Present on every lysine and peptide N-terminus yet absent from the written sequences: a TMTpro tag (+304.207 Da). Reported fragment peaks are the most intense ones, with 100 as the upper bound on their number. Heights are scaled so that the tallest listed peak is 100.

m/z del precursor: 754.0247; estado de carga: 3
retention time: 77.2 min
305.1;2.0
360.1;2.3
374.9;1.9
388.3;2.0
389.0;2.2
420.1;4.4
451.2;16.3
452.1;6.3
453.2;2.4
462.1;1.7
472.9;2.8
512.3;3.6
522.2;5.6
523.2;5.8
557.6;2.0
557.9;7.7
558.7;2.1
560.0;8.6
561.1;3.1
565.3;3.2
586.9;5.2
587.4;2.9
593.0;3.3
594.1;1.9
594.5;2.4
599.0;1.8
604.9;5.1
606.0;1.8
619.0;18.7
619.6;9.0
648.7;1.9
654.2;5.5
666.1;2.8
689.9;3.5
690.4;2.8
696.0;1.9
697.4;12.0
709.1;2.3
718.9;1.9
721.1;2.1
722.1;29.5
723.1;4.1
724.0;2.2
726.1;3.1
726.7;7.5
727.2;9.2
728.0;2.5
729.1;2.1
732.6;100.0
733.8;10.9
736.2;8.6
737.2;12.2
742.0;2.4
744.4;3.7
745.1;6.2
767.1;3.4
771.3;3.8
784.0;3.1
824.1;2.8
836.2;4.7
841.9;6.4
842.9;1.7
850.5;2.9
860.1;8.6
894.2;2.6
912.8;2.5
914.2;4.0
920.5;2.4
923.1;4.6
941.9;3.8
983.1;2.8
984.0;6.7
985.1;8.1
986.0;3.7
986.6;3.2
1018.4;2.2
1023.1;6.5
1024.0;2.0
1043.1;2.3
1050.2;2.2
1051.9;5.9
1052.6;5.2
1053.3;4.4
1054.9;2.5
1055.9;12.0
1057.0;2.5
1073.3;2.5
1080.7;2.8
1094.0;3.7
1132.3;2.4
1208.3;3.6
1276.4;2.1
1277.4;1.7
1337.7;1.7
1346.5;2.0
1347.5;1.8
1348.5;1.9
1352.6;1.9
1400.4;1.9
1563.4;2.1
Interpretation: DM(ox)EAGVENAYYHSIANR
P(correct): 0.99
Mods: oxidation on M2 | Monoisotopic mass: 2259.0551 Da | Mass error: -1.2 ppm | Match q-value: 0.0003
Fragment assignments: y_3 at 360.1; b_1 at 420.1; y_4 at 472.9; y_5 at 560.0; y_5 13C at 561.1; b_9 2+ at 619.0; b_4 at 767.1; b_5 at 824.1; y_7 at 860.1; b_13 2+ at 894.2; b_6 at 923.1; y_8 at 1023.1; y_8 13C at 1024.0; y_10 at 1208.3; b_10 at 1400.4; b_11 at 1563.4

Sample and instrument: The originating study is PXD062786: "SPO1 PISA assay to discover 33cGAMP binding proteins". The sample was obtained from Bacillus phage SPO1. Infected lysate plus ligand (200 µM) heated 48–58 °C; soluble fraction reduced, alkylated, precipitated, trypsin/LysC digested, TMTpro 16-plex labelled, pooled, high-pH fractionated (6); Orbitrap Eclipse with FAIMS, 180-min nanoLC, SPS-MS3 quantification. Sample conditions: material: phage-infected cell lysate; extract: soluble protein after heat treatment (PISA); multiplexed conditions: buffer control, 3′3′-cGAMP 200 µM, 3′3′-cGG 200 µM; heat gradient 48–58 °C. Protein digestion was performed with trypsin. Spectra were acquired by CID fragmentation; the instrument was Orbitrap Eclipse. MS2 resolution: low (0.5 m/z tolerance).